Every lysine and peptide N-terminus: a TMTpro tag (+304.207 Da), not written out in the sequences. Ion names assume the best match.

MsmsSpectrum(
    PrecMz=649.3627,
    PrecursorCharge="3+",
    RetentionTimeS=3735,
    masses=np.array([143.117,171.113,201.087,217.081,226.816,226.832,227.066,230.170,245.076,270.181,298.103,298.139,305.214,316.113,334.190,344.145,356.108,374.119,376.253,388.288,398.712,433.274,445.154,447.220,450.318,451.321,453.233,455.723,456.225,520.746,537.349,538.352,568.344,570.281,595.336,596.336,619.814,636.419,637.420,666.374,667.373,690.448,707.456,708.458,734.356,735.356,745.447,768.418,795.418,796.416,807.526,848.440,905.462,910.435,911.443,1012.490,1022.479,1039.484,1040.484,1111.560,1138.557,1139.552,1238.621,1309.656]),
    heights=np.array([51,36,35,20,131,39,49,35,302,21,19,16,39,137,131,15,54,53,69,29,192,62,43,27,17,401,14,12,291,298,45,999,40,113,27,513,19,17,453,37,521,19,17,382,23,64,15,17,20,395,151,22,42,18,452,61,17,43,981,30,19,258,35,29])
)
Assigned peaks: 451.321 y1 +K, 538.352 y2 +S, 637.420 y3 +V, 708.458 y4 +A, 807.526 y5 +V, 376.253 b1 +A, 433.274 b2 +G, 596.336 b3 +Y, 667.373 b4 +A, 796.416 b5 +E, 911.443 b6 +D, 1040.484 b7 +E, 1139.552 b8 +V, 1238.621 b9 +V, 1309.656 b10 +A, 690.448 y4-H2O, 1022.479 b7-H2O, 568.344 a3, 768.418 a5, 1012.490 a7, 1111.560 a8, 143.117 VA-CO internal, 171.113 VA internal, 201.087 AE internal, 217.081 ED-CO internal, 227.066 ED-H2O internal, 245.076 ED internal, 270.181 VVA internal, 298.103 AED-H2O internal, 316.113 AED internal, 344.145 DEV internal, 356.108 EDE-H2O internal, 374.119 EDE internal, 445.154 AEDE internal, 305.214 whole tag
Top hit: AGYAEDEVVAVSK - 99%
Mods: only the fixed ones; Calculated monoisotopic mass: 1945.0654 Da; Mass error: +0.5 ppm; Share of listed intensity explained: 79%; Backbone bonds with an ion: 12 of 12; Measured neutral mass: 1945.066 Da

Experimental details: Digestion protease: trypsin. Spectrometer: Orbitrap Fusion Lumos.